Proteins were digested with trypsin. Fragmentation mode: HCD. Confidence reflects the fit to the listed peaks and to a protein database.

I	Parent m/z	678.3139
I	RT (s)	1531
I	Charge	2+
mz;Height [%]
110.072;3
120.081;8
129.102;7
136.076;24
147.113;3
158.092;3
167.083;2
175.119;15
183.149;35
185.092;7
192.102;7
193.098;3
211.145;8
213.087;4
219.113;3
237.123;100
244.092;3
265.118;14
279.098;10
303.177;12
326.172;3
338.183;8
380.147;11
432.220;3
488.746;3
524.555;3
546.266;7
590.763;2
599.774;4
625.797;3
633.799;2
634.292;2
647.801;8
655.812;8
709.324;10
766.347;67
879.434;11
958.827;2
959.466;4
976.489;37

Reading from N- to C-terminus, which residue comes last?
That is arginine (R).

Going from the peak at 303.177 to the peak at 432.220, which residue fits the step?
It works out to 129.043, which fits glutamate (E) (residue mass 129.043).

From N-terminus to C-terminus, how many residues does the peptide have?
Residues: 12.

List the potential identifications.
TYDPIGYNEGAR 0.99

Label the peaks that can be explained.
175.119 is y1, 303.177 is y3, 432.220 is y4, 546.266 is y5, 709.324 is y6, 766.347 is y7, 879.434 is y8, 976.489 is y9, 488.746 is y9^2+, 265.118 is b2, 380.147 is b3, 158.092 is y1-17, 959.466 is y9-17, 237.123 is a2, 183.149 is internal PI-28, 185.092 is internal DP-28, 211.145 is internal PI, 213.087 is internal DP, 244.092 is internal NE, 279.098 is internal YD, 326.172 is internal DPI, 136.076 is Y immonium

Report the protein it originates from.
Jacalin-related lectin 11 (JAL11, Q5XF82), residues 102 to 113 (shared; other genes: 3).

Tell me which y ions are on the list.
y1, y3, y4, y5, y6, y7, y8 and y9.

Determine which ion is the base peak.
m/z 237.123 is a2: the first 2 residues (TY), charge 1+, minus CO.